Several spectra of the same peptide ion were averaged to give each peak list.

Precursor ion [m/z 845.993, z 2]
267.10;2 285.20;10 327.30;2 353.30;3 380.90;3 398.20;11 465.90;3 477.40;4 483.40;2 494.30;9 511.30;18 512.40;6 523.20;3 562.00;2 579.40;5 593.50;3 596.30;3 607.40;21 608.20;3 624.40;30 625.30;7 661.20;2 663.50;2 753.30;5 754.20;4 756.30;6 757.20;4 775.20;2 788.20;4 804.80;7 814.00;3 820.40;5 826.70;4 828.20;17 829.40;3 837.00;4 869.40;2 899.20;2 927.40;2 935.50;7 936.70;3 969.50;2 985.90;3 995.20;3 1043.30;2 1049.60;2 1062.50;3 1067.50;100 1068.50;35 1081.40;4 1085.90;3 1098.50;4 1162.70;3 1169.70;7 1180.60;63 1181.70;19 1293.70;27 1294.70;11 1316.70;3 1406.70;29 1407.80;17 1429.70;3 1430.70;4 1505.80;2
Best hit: NAVLILPTLYAFIDK, probability 99%
Elemental formula: C82H131N17O21; Calculated monoisotopic mass: 1689.9705 Da; Matched intensity: 79%; Bonds covered: 11 of 14; From protein: Nucleoporin nup186 (nup186, P78847); Organism: Schizosaccharomyces pombe; Residues whose order the peaks leave open: N1-A2, P7-T8, D14-K15
Explained peaks: 756.30: y6; 869.40: y7 +L; 1067.50: y9 +PT; 1180.60: y10 +L; 1293.70: y11 +I; 1406.70: y12 +L; 1505.80: y13 +V; 285.20: b3 +NAV; 398.20: b4 +L; 511.30: b5 +I; 624.40: b6 +L; 935.50: b9 +PTL; 1098.50: b10 +Y; 1169.70: b11 +A; 1316.70: b12 +F; 1429.70: b13 +I; 1049.60: y9-H2O; 1162.70: y10-H2O; 267.10: b3-H2O; 494.30: b5-NH3; 607.40: b6-NH3; 596.30: a6; 837.00: prec-H2O++; 512.40: b5 13C; 625.30: b6 13C; 757.20: y6 13C; 1068.50: y9 13C; 1181.70: y10 13C; 1294.70: y11 13C; 1407.80: y12 13C

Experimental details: Origin (species): Schizosaccharomyces pombe. The method of fragmentation was CID. Fragment m/z values are accurate only to about 0.5.